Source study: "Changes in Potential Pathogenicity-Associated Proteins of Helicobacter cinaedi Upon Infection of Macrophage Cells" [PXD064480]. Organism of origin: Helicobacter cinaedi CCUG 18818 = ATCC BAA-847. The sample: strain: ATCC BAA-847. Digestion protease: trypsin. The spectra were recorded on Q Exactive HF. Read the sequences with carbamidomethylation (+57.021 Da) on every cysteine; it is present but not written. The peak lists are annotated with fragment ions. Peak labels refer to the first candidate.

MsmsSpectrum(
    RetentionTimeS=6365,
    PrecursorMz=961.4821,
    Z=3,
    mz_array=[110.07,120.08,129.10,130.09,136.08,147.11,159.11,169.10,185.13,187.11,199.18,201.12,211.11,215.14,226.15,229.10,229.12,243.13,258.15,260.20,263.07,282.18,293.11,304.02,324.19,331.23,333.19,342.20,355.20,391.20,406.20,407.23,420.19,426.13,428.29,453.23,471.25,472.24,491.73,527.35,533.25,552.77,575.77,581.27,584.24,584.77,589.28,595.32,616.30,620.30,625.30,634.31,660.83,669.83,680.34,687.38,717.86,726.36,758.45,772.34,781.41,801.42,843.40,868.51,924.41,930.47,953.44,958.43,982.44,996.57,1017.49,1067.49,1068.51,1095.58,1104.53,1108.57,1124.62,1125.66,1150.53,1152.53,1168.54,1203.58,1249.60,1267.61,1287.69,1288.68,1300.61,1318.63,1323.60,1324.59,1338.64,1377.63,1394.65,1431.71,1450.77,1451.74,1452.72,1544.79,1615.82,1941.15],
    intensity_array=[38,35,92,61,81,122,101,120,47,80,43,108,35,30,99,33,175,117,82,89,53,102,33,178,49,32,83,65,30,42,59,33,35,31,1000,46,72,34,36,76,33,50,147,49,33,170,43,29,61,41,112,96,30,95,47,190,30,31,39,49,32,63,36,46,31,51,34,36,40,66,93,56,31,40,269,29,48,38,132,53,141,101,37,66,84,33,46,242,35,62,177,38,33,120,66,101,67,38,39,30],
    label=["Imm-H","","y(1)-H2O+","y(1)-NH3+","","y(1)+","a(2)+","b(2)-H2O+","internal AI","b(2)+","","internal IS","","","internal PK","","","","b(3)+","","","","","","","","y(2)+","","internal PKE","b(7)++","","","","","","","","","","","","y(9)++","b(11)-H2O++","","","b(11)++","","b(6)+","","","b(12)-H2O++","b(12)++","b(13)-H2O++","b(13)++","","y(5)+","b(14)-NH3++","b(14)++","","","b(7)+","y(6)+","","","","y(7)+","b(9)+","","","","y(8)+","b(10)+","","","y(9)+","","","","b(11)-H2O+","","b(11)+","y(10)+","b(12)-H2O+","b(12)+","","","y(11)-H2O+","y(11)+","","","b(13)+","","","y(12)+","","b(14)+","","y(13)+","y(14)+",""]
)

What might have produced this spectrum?
SVAISHWGDNTVALIDVSSENPKEWK
Assignment confidence: almost certain
Another precursor seems to contribute: EVLEYYQQNNLVPAIK/2 at m/z 961.01, with 229.12: b(2)+ | 260.20: y(2)+ | 331.23: y(3)+ | 342.20: b(3)+ | 428.29: y(4)+ | 471.25: b(4)+ | 527.35: y(5)+ | 1450.77: y(12)+